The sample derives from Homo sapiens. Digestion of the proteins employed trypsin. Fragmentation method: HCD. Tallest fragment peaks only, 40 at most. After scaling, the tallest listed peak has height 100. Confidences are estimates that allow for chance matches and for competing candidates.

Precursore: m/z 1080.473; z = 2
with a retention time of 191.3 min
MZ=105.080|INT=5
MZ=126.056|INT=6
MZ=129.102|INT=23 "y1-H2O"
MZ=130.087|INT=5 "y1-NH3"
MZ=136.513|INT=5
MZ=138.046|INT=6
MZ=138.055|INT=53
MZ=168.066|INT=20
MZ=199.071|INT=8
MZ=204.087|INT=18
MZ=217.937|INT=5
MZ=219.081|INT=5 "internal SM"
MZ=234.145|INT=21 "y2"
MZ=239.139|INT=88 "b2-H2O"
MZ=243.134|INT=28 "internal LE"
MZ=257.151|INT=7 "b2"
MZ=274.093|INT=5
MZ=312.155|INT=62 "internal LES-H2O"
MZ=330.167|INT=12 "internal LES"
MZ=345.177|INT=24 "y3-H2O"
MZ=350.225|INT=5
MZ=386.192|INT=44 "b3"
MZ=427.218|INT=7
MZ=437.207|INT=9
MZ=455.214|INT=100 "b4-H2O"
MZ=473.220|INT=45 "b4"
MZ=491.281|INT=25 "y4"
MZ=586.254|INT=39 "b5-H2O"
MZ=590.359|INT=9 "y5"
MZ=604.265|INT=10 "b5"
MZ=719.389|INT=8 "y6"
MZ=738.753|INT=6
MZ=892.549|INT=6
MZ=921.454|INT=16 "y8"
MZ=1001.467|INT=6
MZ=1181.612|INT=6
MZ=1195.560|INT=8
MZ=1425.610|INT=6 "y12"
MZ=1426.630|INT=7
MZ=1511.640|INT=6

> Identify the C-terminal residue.
K, that is, lysine.

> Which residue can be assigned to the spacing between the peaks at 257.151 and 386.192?
The distance between the peaks is 129.041, which fits the residue mass of glutamate (E), 129.043.

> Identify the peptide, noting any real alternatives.
[Acetyl]-TLESMMAC[Carbamidomethyl]C[Carbamidomethyl]LSDEVKESK
Posterior probability: 99%